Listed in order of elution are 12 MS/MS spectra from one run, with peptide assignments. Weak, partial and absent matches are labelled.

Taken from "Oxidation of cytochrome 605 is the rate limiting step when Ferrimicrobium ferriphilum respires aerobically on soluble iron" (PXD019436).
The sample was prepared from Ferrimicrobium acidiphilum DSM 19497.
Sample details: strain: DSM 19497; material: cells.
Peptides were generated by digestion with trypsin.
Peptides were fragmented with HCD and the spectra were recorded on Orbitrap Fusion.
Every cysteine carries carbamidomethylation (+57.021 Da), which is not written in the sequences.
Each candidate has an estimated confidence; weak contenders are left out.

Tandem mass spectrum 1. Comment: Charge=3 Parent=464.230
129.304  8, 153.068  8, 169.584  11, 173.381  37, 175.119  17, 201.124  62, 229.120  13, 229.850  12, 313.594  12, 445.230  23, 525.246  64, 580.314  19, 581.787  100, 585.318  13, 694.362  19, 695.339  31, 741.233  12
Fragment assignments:
y1: 175.119
a2: 201.124
b2: 229.120
y8^2+: 445.230
y9^2+: 525.246
y10^2+: 581.787
Peptide: DILCGDVTDARR
Confidence in the match: 0.90
Other contenders: none
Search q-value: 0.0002
Stretches of unproven order: D1-I2, G5-R11

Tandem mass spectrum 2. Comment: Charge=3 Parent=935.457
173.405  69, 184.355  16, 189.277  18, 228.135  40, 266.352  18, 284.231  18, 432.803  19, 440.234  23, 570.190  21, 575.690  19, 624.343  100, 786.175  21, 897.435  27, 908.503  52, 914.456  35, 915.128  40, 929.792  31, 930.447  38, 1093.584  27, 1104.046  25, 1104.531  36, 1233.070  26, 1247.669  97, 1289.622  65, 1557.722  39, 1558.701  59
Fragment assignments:
b2: 228.135
y4: 440.234
y13^2+: 624.343
y9: 908.503
p-17^3+: 929.792
b9-17: 930.447
y11: 1093.584
y13: 1247.669
b15: 1557.722
Peptide: VQLEEGPGHYAGTAM[Oxidation]PGNAGNIALAGHR
Confidence in the match: 0.60
Other contenders: anything else, 0.40

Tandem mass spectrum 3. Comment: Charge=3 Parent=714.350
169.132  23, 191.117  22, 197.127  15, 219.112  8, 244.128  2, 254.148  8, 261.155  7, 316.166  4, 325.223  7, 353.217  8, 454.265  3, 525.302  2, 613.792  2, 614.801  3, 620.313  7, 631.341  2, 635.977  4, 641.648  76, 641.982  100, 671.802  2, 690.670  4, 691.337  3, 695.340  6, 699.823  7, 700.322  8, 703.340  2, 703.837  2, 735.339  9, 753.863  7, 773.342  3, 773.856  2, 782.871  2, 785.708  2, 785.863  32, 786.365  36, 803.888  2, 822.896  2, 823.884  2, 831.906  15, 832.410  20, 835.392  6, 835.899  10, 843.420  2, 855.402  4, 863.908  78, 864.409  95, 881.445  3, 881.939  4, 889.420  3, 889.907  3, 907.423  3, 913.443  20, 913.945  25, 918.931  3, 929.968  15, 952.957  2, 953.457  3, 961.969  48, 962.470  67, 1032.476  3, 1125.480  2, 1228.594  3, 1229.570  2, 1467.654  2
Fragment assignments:
a2: 191.117
b2: 219.112
y2-17: 244.128
internal PVG: 254.148
y2: 261.155
b3: 316.166
internal PVGV: 353.217
internal PVGVT: 454.265
internal PVGVTA: 525.302
y10^2+: 613.792
y6-64: 631.341
y18^3+: 641.648
y18^3+ isotope: 641.982
y19^3+: 690.670
y6: 695.340
y12^2+: 699.823
y12^2+ isotope: 700.322
y13-64^2+: 703.340
y13-64^2+ isotope: 703.837
y13^2+: 735.339
y14-64^2+: 753.863
y14^2+: 785.863
y14^2+ isotope: 786.365
y16-64^2+: 831.906
y16-64^2+ isotope: 832.410
y15^2+: 835.392
y15^2+ isotope: 835.899
y8-64: 843.420
y16-17^2+: 855.402
y16^2+: 863.908
y16^2+ isotope: 864.409
y17-64^2+: 881.445
y17-64^2+ isotope: 881.939
y8: 907.423
y17^2+: 913.443
y17^2+ isotope: 913.945
y18-64^2+: 929.968
y18-18^2+: 952.957
y18-17^2+: 953.457
y18^2+: 961.969
y18^2+ isotope: 962.470
Peptide: AFPVGVTAGDRYPDM[Oxidation]STVNK
Confidence in the match: 0.99
Other contenders: none
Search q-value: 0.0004
Stretches of unproven order: G9-D10, R11-Y12, P13-D14, M15-V18, N19-K20

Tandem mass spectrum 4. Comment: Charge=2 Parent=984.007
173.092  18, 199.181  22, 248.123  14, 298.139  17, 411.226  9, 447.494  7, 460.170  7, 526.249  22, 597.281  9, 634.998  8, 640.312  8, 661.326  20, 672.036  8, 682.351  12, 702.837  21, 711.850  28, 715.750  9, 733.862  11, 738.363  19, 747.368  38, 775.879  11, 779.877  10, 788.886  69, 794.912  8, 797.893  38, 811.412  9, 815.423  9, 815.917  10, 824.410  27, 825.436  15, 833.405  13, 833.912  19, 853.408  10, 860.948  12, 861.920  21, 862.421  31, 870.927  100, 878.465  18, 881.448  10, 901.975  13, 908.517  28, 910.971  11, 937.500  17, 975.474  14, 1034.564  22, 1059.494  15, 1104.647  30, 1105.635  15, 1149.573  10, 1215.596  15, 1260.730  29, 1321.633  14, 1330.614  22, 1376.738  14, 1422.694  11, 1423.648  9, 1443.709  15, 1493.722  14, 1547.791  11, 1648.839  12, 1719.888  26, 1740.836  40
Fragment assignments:
internal TA: 173.092
a2: 199.181
y3: 248.123
internal PAE: 298.139
internal LPAE: 411.226
internal PAEID: 526.249
internal PAEIDR: 682.351
b16-18^2+: 815.917
y18-18^2+: 861.920
y18-18^2+ isotope: 862.421
y18^2+: 870.927
b18-18^2+: 901.975
b8: 908.517
b18^2+: 910.971
y12: 1059.494
b10: 1104.647
y13: 1215.596
b12: 1260.730
y14: 1330.614
y15: 1443.709
b15: 1547.791
b16: 1648.839
b17: 1719.888
y18: 1740.836
Peptide: LLPAEIDRPVGVDGDTATAG
Confidence in the match: 0.99
Other contenders: none
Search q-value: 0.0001
Stretches of unproven order: P3-E5, P9-V10, G11-V12, D13-D15, A19-G20

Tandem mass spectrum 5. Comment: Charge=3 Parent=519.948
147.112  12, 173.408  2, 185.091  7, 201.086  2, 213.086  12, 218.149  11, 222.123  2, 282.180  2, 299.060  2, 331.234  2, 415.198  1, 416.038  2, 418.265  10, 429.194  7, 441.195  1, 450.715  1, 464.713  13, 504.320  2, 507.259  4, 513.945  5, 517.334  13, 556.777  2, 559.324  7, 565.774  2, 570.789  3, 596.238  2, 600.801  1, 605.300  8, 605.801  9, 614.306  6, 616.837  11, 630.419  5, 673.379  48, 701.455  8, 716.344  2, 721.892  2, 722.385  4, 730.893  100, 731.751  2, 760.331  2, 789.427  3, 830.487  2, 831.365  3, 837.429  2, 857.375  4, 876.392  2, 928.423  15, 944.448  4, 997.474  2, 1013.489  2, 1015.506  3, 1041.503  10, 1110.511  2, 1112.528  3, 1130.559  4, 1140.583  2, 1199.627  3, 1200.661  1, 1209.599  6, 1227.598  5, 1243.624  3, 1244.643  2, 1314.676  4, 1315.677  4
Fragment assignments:
y1: 147.112
a2: 185.091
internal EA: 201.086
b2: 213.086
y2: 218.149
y3: 331.234
y4: 418.265
b7^2+: 429.194
b4: 441.195
b8^2+: 464.713
p-18^3+: 513.945
y5: 517.334
y10^2+: 559.324
b10^2+: 570.789
b11-18^2+: 605.300
b11-18^2+ isotope: 605.801
b11^2+: 614.306
y11^2+: 616.837
y6: 630.419
y12^2+: 673.379
y7: 701.455
y13-18^2+: 721.892
y13-17^2+: 722.385
y13^2+: 730.893
b7: 857.375
b8: 928.423
b9: 1041.503
b10: 1140.583
b11-18: 1209.599
b11: 1227.598
Peptide: PDLDRMEAIVSLAK
Confidence in the match: 0.99
Other contenders: none
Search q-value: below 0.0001
Stretches of unproven order: R5-E7

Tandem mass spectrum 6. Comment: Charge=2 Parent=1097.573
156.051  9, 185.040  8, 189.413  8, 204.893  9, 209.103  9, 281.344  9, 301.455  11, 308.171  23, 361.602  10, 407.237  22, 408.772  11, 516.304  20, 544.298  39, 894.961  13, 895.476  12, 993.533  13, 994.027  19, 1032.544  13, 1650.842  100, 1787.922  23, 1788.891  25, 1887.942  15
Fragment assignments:
b2: 209.103
b3: 308.171
b4: 407.237
a5: 516.304
b5: 544.298
y17^2+: 993.533
y17^2+ isotope: 994.027
y14: 1650.842
y15: 1787.922
Peptide: AHVVHPISALQSEYSLWTR
Confidence in the match: 0.60
Other contenders: anything else, 0.40

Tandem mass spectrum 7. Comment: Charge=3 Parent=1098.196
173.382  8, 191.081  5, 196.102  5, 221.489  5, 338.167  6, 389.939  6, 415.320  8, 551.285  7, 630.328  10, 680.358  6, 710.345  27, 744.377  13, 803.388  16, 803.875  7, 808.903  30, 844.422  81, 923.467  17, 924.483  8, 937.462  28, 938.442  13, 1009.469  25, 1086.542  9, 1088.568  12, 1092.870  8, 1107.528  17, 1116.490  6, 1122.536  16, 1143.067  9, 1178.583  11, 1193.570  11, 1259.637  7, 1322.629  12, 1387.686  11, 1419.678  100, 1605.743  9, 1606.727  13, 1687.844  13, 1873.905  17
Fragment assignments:
y4: 551.285
b12^2+: 630.328
y12^2+: 710.345
b14^2+: 744.377
y13^2+: 803.388
b15^2+: 808.903
b16^2+: 844.422
b17^2+: 937.462
y8: 1009.469
y9: 1122.536
y10: 1193.570
b12: 1259.637
y11: 1322.629
y12: 1419.678
y13: 1605.743
b16: 1687.844
b17: 1873.905
Peptide: SIADLLSEHGHVVEEAWPEALAEEEFQTR
Confidence in the match: 0.90
Other contenders: none
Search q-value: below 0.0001
Stretches of unproven order: S1-V12, V13-E14, A22-E25, F26-R29

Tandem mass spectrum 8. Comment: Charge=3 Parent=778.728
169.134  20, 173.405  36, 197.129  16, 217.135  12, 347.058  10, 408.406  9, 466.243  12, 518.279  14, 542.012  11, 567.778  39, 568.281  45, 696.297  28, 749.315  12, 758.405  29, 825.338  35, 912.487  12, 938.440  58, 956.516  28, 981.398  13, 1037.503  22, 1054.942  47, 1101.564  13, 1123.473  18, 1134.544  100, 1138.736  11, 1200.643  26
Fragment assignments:
a2: 169.134
b2: 197.129
y4: 466.243
y10^2+: 567.778
y10^2+ isotope: 568.281
y6: 696.297
y7: 825.338
b9: 956.516
y9: 1037.503
y10: 1134.544
b11: 1200.643
Peptide: VPVELLGM[Oxidation]TPFPVIEDDGAYR
Confidence in the match: 0.90
Other contenders: none
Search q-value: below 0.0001
Stretches of unproven order: V1-P2, V3-T9, P10-F11, V13-I14, G18-R21

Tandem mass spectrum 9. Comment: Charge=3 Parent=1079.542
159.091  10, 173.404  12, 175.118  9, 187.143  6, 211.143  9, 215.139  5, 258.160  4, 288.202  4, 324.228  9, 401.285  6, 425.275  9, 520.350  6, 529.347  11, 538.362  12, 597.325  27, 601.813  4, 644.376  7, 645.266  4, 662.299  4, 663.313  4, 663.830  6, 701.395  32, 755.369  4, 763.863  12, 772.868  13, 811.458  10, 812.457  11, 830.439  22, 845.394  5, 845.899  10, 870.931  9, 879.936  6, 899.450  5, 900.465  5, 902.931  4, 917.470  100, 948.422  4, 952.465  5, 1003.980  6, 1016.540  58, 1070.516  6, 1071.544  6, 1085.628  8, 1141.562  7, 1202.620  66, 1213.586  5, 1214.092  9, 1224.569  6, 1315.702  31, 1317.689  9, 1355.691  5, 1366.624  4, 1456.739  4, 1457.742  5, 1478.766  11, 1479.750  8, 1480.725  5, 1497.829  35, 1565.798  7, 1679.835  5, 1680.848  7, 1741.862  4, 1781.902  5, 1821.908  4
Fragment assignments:
imm(W): 159.091
y1: 175.118
a2: 187.143
internal IP: 211.143
b2: 215.139
y2: 288.202
internal IPL: 324.228
y3: 401.285
b4: 425.275
b5-18: 520.350
y4: 529.347
b5: 538.362
internal PLIGTD: 597.325
y10^2+: 601.813
y5: 644.376
y6: 701.395
b8: 811.458
y7: 830.439
y8: 917.470
y9: 1016.540
y10: 1202.620
y22^2+: 1213.586
y22^2+ isotope: 1214.092
y11: 1315.702
b14: 1355.691
b15: 1456.739
b15 isotope: 1457.742
y12: 1478.766
y13: 1565.798
y14: 1679.835
y14 isotope: 1680.848
Peptide: TIPLIGTDPGTSMATTNSYLWVSEGDQLLR
Confidence in the match: 0.99
Other contenders: none
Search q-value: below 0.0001
Stretches of unproven order: T1-I2, P3-L4, G6-D8, P9-A14

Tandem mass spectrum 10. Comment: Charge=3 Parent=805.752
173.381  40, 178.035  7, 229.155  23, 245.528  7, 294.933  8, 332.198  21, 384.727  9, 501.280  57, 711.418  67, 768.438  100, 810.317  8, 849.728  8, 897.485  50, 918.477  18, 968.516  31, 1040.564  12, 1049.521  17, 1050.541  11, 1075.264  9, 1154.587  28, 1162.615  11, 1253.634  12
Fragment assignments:
b3: 332.198
y7^2+: 384.727
y4: 501.280
y6: 711.418
y7: 768.438
y8: 897.485
b9: 918.477
y9: 968.516
b10: 1049.521
y11: 1154.587
b11: 1162.615
Peptide: ALFMVDGALMLVDAAEGPLPQTR
Confidence in the match: 0.90
Other contenders: none
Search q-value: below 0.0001
Stretches of unproven order: A1-F3, M4-L9, D13-A14, P18-L19, P20-R23

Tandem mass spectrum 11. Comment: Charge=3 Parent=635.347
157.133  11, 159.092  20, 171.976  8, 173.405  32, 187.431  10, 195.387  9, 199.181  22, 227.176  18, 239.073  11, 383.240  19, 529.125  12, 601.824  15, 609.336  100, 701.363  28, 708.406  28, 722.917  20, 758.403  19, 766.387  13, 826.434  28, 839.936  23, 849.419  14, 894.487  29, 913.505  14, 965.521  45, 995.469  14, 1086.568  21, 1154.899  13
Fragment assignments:
imm(W): 159.092
a2: 199.181
b2: 227.176
y3: 383.240
y5: 609.336
y6: 708.406
b7: 826.434
y7: 894.487
y8: 965.521
Peptide: LLELNQDIAWVPEHVK
Confidence in the match: 0.90
Other contenders: none
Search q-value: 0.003
Stretches of unproven order: E3-D7, P12-E13, H14-K16

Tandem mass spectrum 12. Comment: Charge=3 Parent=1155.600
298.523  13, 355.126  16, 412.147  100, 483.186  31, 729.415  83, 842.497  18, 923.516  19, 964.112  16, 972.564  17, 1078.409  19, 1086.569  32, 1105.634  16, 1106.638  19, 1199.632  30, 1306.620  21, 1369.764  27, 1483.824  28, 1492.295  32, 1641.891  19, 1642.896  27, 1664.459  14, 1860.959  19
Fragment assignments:
b3: 355.126
b4: 412.147
b5: 483.186
y7: 729.415
y8: 842.497
y10: 1086.569
y11: 1199.632
b13: 1306.620
y13: 1369.764
y14: 1483.824
y16: 1641.891
y16 isotope: 1642.896
Peptide: [Gln->pyro-Glu]-QDQGAPLSVAEQVVSIFAGTNGLLDELPVADVTK
Confidence in the match: 0.90
Other contenders: none
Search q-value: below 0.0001
Stretches of unproven order: Q1-Q3, P6-V13, V14-A18, G19-T20, G22-L23, D25-E26, P28-K34